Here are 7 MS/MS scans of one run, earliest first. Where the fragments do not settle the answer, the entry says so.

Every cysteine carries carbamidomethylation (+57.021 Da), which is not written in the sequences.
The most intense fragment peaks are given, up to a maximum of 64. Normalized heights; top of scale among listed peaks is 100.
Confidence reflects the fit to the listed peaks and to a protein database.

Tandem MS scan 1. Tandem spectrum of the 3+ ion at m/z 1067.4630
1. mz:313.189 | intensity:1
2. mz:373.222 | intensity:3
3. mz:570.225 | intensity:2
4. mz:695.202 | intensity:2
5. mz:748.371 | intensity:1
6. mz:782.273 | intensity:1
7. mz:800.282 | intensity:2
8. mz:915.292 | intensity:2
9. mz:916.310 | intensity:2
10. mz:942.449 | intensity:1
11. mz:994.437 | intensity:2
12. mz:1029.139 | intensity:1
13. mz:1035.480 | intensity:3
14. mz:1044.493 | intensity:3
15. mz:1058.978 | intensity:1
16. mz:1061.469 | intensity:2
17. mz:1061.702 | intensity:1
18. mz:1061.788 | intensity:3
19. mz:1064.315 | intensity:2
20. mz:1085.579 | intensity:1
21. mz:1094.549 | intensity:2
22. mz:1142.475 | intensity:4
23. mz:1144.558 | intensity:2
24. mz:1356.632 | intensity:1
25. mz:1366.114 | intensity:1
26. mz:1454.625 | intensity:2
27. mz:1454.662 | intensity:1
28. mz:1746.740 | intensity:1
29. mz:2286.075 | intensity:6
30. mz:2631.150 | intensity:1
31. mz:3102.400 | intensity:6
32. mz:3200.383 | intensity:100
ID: GYSFDDDDPFGTGPFKPSKPSTETSS(+79.97)PTR, about even, 50% / GYSFDDDDPFGTGPFKPSKPSTETS(+79.97)SPTR, less likely, 10% / GYSFDDDDPFGTGPFKPSKPS(+79.97)TETSSPTR, less likely, 10% / GYSFDDDDPFGTGPFKPSKPSTET(+79.97)SSPTR, less likely, 10% / none of these, less likely, 20%
The fragments leave the site open.
What each peak is (first sequence):
313.19,internal KPS
373.22,y3
570.23,b5
782.27,b7-H2O
800.28,b7
915.29,b8
942.45,y17²⁺
1044.49,y10-H3PO4
1061.47,precursor-H2O³⁺
1061.79,precursor-NH3³⁺
1094.55,y21-H3PO4²⁺
1142.48,y10
1454.63,b27-NH3²⁺
1454.66,y13
1746.74,b16
2286.08,y21
2631.15,y24
3200.38,precursor

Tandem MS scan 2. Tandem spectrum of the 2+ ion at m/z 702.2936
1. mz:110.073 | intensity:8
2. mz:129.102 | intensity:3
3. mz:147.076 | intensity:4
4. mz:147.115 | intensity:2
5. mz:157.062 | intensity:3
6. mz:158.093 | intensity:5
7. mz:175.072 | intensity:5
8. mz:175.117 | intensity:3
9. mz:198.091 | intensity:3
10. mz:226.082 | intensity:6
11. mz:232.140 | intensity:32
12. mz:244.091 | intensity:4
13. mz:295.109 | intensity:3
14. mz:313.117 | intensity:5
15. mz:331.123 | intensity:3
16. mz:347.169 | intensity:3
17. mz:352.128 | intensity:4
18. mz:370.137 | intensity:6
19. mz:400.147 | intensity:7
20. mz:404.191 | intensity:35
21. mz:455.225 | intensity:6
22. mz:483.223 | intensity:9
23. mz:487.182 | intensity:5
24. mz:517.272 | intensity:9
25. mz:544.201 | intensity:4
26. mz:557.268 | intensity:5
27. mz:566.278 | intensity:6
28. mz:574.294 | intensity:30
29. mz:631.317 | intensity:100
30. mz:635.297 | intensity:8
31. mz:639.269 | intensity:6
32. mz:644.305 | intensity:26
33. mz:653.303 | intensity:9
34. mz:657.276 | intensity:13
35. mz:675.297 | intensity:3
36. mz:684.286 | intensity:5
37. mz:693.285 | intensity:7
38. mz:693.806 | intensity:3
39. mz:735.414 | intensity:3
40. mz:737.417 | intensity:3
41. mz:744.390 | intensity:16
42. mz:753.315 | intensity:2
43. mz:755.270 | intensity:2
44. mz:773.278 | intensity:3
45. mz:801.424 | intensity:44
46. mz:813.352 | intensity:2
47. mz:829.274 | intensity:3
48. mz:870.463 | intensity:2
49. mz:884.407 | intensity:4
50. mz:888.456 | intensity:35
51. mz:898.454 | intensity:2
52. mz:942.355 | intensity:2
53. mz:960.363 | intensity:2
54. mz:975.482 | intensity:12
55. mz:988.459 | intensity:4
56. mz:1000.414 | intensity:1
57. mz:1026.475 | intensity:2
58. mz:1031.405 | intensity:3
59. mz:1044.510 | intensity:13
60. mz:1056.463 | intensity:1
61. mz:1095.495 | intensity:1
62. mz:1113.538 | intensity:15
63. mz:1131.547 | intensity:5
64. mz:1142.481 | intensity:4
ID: SSSS(+79.97)SSGLGGIGDGR, highly likely, 95%
Mods: phosphorylation on S4 | Elemental formula: C50H87N18O27P | Theoretical neutral mass: 1402.5726 Da | Precursor error: +0.1 ppm | Cleavages seen: 13 of 14 | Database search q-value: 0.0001
What each peak is:
147.08,a2
157.06,b2-H2O
158.09,y1-NH3
175.07,b2
175.12,y1
232.14,y2
244.09,b3-H2O
331.12,b4-H3PO4
347.17,y3
404.19,y4
517.27,y5
557.27,y6-NH3
566.28,y13-H3PO4²⁺
574.29,y6
631.32,y7
653.30,precursor-H3PO4²⁺
675.30,b8-H3PO4
693.29,precursor-H2O²⁺
744.39,y8
755.27,b8-H2O
773.28,b8
801.42,y9
888.46,y10
975.48,y11
1000.41,b11
1044.51,y12-H3PO4
1131.55,y13-H3PO4
1142.48,y12

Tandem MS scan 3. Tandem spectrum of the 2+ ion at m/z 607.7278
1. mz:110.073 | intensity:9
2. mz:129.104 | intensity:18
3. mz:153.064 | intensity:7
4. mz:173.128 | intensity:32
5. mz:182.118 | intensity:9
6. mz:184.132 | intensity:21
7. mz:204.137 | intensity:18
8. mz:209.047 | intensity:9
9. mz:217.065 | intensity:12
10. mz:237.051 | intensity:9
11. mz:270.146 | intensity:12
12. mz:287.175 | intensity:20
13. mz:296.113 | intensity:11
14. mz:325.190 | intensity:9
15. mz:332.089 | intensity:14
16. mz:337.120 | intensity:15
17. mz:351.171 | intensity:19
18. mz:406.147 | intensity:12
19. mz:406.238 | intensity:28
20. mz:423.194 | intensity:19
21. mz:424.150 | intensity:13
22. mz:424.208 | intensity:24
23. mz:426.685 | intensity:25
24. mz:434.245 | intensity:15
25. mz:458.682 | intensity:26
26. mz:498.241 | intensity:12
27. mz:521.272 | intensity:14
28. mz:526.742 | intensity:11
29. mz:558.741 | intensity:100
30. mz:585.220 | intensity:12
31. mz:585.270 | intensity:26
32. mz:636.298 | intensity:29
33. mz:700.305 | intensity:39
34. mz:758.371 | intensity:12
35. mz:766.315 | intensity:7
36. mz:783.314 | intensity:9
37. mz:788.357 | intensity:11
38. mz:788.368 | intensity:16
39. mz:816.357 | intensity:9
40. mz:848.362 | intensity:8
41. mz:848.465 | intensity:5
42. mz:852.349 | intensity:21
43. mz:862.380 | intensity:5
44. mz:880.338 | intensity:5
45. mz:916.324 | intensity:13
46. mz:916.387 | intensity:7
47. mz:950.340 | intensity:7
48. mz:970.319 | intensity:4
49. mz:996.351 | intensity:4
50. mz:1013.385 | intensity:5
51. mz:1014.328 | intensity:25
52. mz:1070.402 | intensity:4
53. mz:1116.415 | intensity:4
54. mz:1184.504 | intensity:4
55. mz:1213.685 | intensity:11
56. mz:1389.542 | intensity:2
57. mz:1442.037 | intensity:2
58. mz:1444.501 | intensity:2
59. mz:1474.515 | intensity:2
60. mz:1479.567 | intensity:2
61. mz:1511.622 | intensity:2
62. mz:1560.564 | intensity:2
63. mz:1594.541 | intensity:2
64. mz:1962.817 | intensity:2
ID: SLS(+79.97)M(+15.99)DSFM(+15.99)GK, almost certain, 98%
Mods: phosphorylation on S3, oxidation on M4 and oxidation on M8 | Elemental formula: C46H76N11O21PS2 | Theoretical neutral mass: 1213.4396 Da | Precursor error: +1.2 ppm | Cleavages seen: 6 of 9 | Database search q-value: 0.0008
What each peak is:
129.10,y1-H2O
173.13,a2
204.14,y2
270.15,b3-H3PO4
287.18,y3-CH4SO
351.17,y3
434.25,y4-CH4SO
458.68,y8-H3PO4²⁺
498.24,y4
521.27,y5-CH4SO
558.74,precursor-H3PO4²⁺
585.27,y5
636.30,y6-CH4SO
700.31,y6
766.32,b7-H3PO4
950.34,y8-CH4SO
1014.33,y8

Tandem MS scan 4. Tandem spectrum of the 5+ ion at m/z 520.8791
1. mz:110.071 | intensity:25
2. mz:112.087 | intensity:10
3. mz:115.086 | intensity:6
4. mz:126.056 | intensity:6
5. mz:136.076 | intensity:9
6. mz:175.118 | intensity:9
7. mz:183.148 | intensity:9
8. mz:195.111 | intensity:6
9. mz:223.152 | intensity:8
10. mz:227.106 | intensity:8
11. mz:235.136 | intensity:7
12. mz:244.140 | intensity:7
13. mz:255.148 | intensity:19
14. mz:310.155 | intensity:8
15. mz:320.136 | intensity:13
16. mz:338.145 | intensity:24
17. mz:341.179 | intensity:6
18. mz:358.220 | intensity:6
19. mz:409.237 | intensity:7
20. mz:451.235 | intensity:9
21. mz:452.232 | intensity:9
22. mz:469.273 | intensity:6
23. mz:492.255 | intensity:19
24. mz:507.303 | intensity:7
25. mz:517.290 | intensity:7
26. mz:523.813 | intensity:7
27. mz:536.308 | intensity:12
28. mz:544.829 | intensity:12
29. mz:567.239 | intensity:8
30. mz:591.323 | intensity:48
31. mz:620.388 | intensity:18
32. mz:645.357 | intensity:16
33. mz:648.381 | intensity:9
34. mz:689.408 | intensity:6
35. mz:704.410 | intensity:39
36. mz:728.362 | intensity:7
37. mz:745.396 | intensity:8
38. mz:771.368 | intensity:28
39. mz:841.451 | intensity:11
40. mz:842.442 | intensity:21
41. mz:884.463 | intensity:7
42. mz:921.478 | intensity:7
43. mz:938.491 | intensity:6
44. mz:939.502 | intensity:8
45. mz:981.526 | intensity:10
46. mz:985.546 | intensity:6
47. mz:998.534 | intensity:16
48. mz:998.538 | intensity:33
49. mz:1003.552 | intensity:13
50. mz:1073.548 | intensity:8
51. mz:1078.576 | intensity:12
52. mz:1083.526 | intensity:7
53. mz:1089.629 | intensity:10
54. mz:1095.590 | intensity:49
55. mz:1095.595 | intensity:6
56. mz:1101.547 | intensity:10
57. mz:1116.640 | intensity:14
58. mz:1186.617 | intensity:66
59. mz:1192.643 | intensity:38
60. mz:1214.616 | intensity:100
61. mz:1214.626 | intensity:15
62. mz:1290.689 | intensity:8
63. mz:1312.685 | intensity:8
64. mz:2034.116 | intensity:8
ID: RSRS(+79.97)PPRPSLPPPPPIGSSRPER, highly likely, 85% / none of these, less likely, 15%
Mods: phosphorylation on S4 | Elemental formula: C109H183N38O34P | Theoretical neutral mass: 2599.3497 Da | Precursor error: +3.6 ppm | Cleavages seen: 8 of 22 | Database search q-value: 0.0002
What each peak is:
112.09,imm R-NH3
175.12,y1
195.11,internal PP
235.14,b4-H3PO4²⁺
244.14,b2
567.24,b4
645.36,y12²⁺
648.38,internal PPRPSL
771.37,y7-NH3
884.46,y8-NH3
998.54,y9
1003.55,b9-H3PO4
1083.53,b9-H2O
1095.59,y10
1116.64,b10-H3PO4
1186.62,a10
1192.64,y11
1214.62,b10
2034.12,y19

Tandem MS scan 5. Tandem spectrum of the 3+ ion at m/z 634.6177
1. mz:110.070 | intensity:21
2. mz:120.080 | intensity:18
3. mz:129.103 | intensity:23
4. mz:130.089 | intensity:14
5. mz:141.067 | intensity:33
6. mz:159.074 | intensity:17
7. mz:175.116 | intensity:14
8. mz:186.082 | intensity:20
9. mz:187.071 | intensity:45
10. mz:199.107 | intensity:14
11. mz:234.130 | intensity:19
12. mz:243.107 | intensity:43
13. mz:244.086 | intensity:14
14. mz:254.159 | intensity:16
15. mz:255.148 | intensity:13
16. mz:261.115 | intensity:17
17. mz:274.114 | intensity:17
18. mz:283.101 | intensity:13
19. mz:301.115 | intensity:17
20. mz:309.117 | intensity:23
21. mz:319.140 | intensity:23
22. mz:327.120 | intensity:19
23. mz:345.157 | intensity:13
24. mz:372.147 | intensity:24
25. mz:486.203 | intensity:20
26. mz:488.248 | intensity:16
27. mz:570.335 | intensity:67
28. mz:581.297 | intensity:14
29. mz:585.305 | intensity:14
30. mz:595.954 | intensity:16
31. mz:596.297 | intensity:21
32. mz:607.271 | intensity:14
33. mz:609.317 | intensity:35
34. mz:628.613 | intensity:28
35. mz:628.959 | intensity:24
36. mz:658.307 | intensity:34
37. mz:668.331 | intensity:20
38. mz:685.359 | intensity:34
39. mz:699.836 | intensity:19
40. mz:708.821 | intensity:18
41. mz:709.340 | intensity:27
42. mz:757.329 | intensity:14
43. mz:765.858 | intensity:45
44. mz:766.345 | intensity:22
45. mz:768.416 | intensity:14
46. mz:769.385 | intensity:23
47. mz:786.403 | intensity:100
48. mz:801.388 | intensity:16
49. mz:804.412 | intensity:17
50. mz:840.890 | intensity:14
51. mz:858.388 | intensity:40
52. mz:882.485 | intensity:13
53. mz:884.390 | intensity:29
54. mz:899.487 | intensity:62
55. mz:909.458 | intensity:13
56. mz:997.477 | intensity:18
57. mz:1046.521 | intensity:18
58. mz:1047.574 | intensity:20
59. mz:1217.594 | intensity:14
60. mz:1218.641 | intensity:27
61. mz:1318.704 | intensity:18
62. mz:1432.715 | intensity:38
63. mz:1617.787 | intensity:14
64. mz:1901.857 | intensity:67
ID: ADGQNTGNFLTDRPS(+79.97)TK, about even, 55% / ADGQNTGNFLTDRPST(+79.97)K, about even, 45%
The fragments leave the site open.
What each peak is (first sequence):
120.08,imm F
129.10,y1-H2O
159.07,a2
187.07,b2
254.16,internal RP
301.12,internal DGQ
319.14,internal GNF
372.15,b4
486.20,b5
570.34,y5-H3PO4
609.32,y11-H3PO4²⁺
628.61,precursor-H2O³⁺
658.31,y11²⁺
685.36,y6-H3PO4
699.84,y12-H2O²⁺
708.82,y12²⁺
757.33,y13-NH3²⁺
765.86,y13²⁺
786.40,y7-H3PO4
858.39,y15²⁺
884.39,y7
899.49,y8-H3PO4
997.48,y8
1432.72,y13-H3PO4
1617.79,y15-H3PO4

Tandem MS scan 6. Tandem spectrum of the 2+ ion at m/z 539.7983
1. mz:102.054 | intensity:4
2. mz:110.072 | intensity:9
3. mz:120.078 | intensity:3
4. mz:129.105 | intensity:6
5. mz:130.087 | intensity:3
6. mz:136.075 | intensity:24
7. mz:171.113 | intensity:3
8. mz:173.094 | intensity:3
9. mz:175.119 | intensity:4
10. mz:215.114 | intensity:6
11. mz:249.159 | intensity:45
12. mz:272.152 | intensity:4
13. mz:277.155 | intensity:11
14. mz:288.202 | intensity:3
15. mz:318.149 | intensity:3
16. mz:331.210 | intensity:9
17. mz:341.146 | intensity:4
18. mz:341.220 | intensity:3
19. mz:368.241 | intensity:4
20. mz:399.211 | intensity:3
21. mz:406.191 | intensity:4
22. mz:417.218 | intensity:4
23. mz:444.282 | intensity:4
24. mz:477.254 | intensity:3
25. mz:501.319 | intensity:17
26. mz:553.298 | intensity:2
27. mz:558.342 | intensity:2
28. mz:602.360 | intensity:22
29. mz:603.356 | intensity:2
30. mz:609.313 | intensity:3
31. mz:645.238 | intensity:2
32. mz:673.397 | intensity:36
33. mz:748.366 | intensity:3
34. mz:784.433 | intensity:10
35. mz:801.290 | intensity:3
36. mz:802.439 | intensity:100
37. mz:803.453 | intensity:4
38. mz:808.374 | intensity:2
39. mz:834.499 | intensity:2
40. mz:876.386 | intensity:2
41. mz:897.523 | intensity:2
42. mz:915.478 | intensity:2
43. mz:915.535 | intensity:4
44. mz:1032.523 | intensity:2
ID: YIEATGIVGR, almost certain, 99%
Mods: none | Elemental formula: C48H79N13O15 | Theoretical neutral mass: 1077.5819 Da | Precursor error: +0.2 ppm | Cleavages seen: 7 of 9 | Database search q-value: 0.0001
What each peak is:
102.05,imm E
136.08,imm Y
171.11,internal GI
175.12,y1
215.11,y2-NH3
249.16,a2
277.16,b2
331.21,y3
406.19,b3
501.32,y5
602.36,y6
673.40,y7
784.43,y8-H2O
802.44,y8
897.52,y9-H2O
915.54,y9

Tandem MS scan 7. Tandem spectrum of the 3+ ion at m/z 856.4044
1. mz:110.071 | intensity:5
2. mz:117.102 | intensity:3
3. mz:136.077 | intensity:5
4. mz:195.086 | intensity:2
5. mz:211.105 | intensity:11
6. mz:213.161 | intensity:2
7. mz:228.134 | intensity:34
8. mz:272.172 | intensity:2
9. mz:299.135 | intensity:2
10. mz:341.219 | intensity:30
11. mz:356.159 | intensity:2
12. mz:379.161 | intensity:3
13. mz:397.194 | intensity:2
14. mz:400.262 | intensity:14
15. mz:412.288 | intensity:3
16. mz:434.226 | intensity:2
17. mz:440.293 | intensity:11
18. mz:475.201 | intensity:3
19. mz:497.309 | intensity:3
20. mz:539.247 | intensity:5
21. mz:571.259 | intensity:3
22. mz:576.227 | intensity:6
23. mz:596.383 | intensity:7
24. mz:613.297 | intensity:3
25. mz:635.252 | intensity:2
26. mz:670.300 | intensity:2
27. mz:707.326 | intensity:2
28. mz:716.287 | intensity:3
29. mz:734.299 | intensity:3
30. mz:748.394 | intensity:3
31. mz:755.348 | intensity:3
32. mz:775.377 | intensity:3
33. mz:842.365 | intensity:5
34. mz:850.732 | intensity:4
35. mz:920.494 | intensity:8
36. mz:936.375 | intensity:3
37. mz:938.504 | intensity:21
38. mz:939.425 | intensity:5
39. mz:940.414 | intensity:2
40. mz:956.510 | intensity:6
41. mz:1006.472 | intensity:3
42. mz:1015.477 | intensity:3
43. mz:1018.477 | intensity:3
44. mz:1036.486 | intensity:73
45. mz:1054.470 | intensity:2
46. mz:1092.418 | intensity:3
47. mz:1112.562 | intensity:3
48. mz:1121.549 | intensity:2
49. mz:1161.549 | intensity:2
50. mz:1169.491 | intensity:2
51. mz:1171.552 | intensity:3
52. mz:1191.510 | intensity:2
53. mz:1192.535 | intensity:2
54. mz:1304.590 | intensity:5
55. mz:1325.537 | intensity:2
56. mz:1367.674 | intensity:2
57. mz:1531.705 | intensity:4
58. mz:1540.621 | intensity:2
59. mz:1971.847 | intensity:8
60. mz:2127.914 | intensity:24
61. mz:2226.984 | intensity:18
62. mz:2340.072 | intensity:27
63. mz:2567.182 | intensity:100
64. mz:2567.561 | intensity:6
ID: VQLVGVDSSAAGSASSDPPSSST(+79.97)PRK, more likely than not, 65% / VQLVGVDSSAAGSASSDPPSSS(+79.97)TPRK, less likely, 10% / VQLVGVDSSAAGSASSDPPSS(+79.97)STPRK, less likely, 10%
The fragments leave the site open.
What each peak is (first sequence):
211.11,b2-NH3
213.16,internal LV
228.13,b2
341.22,b3
400.26,y3
440.29,b4
497.31,b5
596.38,b6
755.35,y6
842.37,y7
850.73,precursor-NH3³⁺
938.50,b10-H2O
939.43,y8
956.51,b10
1015.48,y22-H3PO4²⁺
1018.48,y9-H2O
1036.49,y9
1121.55,y24-H3PO4²⁺
1161.55,y24-H2O²⁺
1531.71,b17
1971.85,y20
2127.91,y22
2226.98,y23
2340.07,y24

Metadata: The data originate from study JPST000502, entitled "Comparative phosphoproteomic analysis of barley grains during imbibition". Conditions of this sample: organism: Hordeum vulgare; strain: Golden Promise; material: embryo; extract: phosphopeptide enrichment (HAMMOC, titania). Digestion was done with trypsin. The peptides were measured on TripleTOF 5600.